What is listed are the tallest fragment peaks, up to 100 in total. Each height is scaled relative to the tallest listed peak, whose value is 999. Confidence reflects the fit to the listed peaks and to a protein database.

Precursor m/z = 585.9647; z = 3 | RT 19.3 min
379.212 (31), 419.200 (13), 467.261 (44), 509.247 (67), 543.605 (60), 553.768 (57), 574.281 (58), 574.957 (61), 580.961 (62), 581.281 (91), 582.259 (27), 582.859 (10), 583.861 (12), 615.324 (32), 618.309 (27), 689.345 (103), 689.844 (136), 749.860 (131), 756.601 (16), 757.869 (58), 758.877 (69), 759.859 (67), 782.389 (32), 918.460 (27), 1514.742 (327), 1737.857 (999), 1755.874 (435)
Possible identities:
  QLHGLTMHSERPGHR, 90%
PTMs: none | Elemental formula: C73H118N28O21S | Share of listed intensity explained: 40% | Measured neutral mass: 1754.872 Da
Fragment assignments:
mz,ion
553.77,y9++
689.35,y12++
1514.74,y13
757.87,y13++
379.21,b3
918.46,b8
419.20,b4-NH3
782.39,b14-H2O++
1755.87,parent
689.84,y12++ iso1

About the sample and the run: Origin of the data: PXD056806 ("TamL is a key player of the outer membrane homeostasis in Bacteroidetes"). The sample was prepared from Flavobacterium johnsoniae. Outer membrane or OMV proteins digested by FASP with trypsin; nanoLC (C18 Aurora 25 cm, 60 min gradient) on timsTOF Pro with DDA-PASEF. Digestion enzyme: trypsin. Recorded on timsTOF Pro.